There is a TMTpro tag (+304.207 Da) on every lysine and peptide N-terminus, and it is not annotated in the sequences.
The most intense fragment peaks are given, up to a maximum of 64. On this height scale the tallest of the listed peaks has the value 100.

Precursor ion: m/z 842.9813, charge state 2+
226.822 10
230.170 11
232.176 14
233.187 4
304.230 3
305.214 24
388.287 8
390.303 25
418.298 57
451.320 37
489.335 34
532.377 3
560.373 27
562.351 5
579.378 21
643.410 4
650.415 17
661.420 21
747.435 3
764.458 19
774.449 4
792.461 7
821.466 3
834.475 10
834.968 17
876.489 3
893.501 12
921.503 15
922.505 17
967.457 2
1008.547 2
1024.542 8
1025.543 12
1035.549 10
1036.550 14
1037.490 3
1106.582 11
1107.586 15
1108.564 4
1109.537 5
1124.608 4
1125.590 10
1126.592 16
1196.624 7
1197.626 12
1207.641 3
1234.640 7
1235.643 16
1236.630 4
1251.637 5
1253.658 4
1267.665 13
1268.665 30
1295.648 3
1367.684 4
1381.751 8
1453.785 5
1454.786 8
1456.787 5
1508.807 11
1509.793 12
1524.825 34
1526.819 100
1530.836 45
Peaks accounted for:
m/z 305.214: cleaved tag
m/z 390.303: a1
m/z 418.298: b1
m/z 451.320: y1
m/z 489.335: b2
m/z 532.377: a3
m/z 560.373: b3
m/z 562.351: y2-NH3
m/z 579.378: y2
m/z 643.410: b4-H2O
m/z 650.415: y3
m/z 661.420: b4
m/z 747.435: y4-NH3
m/z 764.458: y4
m/z 774.449: b5-H2O
m/z 792.461: b5
m/z 834.475: p-NH3²⁺
m/z 893.501: y5
m/z 921.503: b6
m/z 922.505: b6 isotope
m/z 1024.542: y6
m/z 1035.549: b7
m/z 1106.582: b8
m/z 1107.586: y7-H2O
m/z 1108.564: y7-NH3
m/z 1125.590: y7
m/z 1196.624: y8
m/z 1234.640: b9
m/z 1267.665: y9
Best candidate: IAATMENAQK
Confidence: 0.99
Formula: C60[13C]14H127N15[15N]4O22S
Error: +0.3 ppm
Intensity explained: 50%
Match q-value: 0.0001
Source protein: Maltose/maltodextrin-binding periplasmic protein (malE, P0AEX9)
Location: 343-352
Measured neutral mass: 1683.948 Da
Order taken from the database: none

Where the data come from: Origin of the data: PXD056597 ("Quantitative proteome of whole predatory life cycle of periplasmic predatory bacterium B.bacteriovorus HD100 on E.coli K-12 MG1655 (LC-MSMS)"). Derived from Bdellovibrio bacteriovorus HD100. Recorded for this sample: strain: HD100 and K-12 MG1655; material: cell pellet; genotype: wild type; medium: Ca/HEPES buffer. Digestion protease: trypsin. Data acquired on Orbitrap Fusion Lumos.